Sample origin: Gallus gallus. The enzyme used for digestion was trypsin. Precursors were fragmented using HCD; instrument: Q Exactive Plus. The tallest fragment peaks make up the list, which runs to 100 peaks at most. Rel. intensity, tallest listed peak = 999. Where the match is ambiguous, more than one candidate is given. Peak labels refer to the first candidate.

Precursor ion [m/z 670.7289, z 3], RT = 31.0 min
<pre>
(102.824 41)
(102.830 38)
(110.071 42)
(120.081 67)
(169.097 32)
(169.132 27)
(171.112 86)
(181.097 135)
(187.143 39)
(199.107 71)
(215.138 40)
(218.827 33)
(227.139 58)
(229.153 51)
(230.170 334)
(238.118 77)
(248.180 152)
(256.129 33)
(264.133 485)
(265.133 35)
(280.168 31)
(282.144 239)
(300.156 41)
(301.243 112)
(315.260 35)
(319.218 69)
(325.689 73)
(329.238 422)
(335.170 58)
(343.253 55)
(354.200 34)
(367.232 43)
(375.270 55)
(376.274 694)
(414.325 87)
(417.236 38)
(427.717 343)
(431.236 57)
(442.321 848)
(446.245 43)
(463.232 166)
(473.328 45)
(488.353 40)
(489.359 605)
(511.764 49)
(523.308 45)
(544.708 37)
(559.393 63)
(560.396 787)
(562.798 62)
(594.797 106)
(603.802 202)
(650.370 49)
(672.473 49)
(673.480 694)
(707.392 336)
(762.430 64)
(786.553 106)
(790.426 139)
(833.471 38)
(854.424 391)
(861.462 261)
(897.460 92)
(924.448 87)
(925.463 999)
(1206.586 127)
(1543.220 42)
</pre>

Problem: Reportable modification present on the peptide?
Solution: Affirmative: a TMT 6/10/11-plex tag on the N-terminus, oxidation on M6 and a TMT 6/10/11-plex tag on K15.

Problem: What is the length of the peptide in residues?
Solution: The peptide has 15 residues.

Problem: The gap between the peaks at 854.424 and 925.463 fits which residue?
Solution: gap=71.039; residue=alanine (A); residue mass=71.037

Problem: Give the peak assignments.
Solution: 169.097 is int(AP); 171.112 is int(PT-CO); 181.097 is int(PT-H2O); 187.143 is int(TI-CO); 199.107 is int(PT); 215.138 is int(TI); 230.170 is tag ion; 282.144 is int(PTT-H2O); 300.156 is int(PTT); 315.260 is a1; 343.253 is b1; 376.274 is y1; 489.359 is y2; 560.396 is y3; 650.370 is b4; 673.480 is y4; 707.392 is b5; 790.426 is b6-CH4SO; 854.424 is b6; 861.462 is b7-CH4SO; 925.463 is b7

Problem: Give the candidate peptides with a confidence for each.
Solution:
#1 [TMT6plex]-LSYGGM[Oxidation]APTTILALK[TMT6plex] | 99%

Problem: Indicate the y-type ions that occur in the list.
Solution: y1, y2, y3 and y4.

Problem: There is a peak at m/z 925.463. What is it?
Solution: The peak at m/z 925.463 belongs to b7, i.e. the first 7 residues (LSYGGMA), charge 1+.